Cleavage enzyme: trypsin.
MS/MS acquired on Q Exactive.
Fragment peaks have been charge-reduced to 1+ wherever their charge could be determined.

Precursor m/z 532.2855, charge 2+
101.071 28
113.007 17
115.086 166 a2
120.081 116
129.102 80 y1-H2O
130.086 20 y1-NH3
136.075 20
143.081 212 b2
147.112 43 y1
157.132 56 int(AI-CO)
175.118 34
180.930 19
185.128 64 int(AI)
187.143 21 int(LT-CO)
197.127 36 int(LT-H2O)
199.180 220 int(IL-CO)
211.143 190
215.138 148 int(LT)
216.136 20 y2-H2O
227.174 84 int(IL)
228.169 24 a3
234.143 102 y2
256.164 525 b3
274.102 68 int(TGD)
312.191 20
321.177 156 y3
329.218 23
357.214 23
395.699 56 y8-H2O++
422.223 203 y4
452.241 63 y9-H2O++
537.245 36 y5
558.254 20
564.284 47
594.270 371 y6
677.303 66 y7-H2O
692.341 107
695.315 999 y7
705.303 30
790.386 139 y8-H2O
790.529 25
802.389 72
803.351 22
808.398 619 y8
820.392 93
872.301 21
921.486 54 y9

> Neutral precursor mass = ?
The expression (m/z − 1.00728) × 2 evaluates to 1062.556 Da.

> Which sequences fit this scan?
AAILTGDTSSK, 0.99